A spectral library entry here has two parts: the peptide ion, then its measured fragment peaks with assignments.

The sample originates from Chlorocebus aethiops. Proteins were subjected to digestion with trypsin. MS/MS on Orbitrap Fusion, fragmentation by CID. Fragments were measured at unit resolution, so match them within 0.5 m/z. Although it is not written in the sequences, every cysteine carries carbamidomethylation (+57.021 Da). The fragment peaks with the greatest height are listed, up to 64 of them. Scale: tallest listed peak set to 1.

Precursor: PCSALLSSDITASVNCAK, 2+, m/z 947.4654
929.41/1.00
927.83/0.90
837.05/0.84
1252.58/0.68 y12
837.93/0.47
1365.70/0.42 y13
850.38/0.40 y8
911.54/0.39
1253.54/0.31 y12 isotope
847.83/0.29
920.41/0.28
868.38/0.27
851.31/0.26 y8 isotope
867.44/0.25
930.55/0.25
907.65/0.24
921.34/0.24
903.32/0.23
931.56/0.23
678.43/0.23 y6
1165.57/0.22 y11
926.51/0.22
870.99/0.21
893.28/0.20
916.12/0.20
1366.68/0.19 y13 isotope
913.65/0.19
1254.89/0.19
1078.44/0.19 y10
845.83/0.19
888.44/0.19
492.26/0.19 y4
923.85/0.18
642.33/0.18 b6
894.24/0.18
917.17/0.18
749.35/0.18 y7
857.62/0.18
529.23/0.18 b5
898.63/0.17
900.71/0.17
878.43/0.17
889.54/0.17
1166.54/0.17 y11 isotope
899.49/0.16
872.78/0.16
809.25/0.16
963.53/0.16 y9
871.98/0.15
906.73/0.15
705.54/0.15
890.39/0.15
1061.99/0.14
805.02/0.14
891.35/0.14
1119.50/0.14
787.88/0.14
785.65/0.14
852.45/0.14
896.55/0.13
882.69/0.13
768.95/0.13
873.55/0.13
831.15/0.13
Estimated confidence: 0.90